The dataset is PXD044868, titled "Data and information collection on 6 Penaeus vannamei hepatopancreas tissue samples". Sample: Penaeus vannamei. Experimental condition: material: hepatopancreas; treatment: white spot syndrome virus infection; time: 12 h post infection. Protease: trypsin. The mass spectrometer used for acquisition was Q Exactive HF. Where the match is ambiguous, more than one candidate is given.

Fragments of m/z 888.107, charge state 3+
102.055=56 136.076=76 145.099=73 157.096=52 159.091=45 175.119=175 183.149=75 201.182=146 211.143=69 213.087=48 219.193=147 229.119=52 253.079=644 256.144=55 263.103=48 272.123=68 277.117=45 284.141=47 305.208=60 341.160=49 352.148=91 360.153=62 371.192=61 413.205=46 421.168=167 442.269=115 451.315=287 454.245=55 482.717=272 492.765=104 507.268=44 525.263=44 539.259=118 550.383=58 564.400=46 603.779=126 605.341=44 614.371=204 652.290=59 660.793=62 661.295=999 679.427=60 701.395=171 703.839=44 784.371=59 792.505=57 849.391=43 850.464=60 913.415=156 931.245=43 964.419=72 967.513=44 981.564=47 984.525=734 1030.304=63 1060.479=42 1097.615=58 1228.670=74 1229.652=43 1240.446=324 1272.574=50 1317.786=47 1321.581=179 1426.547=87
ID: [iTRAQ8plex]-HYEDDLEDIMIPWGLIQDR - 99%
Mods: an iTRAQ 8-plex tag on the N-terminus
Elemental formula: C112[13C]7H180N29[15N]O37S
Monoisotopic mass: 2661.3052 Da
Matched intensity: 51%
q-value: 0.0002
Protein: Hypoxanthine phosphoribosyltransferase (C7M84_000127, A0A423TXE1)
Protein positions: 25-43
Species: Penaeus vannamei
Fragment ions: 102.055 (immonium E); 136.076 (immonium Y); 159.091 (immonium W); 175.119 (y1); 183.149 (internal IP-CO); 211.143 (internal IP); 229.119 (internal DL); 256.144 (internal PW-CO); 284.141 (internal PW); 341.160 (internal PWG); 442.269 (b1); 454.245 (internal IPWG); 482.717 (b5^2); 492.765 (y8^2); 539.259 (b6^2); 603.779 (b7^2); 605.341 (b2); 652.290 (b8-H2O^2); 661.295 (b8^2); 701.395 (y6); 849.391 (b4); 964.419 (b5); 967.513 (y8-NH3); 984.525 (y8); 1097.615 (y9); 1321.581 (b8)
Probably co-isolated: [iTRAQ8plex]-SDNYEFETLFDALDNIEPPTRPLDK[iTRAQ8plex], charge 4, m/z 887.71; its peaks: 451.315 (y1); 507.268 (b2); 679.427 (y3); 784.371 (b4); 913.415 (b5); 1060.479 (b6)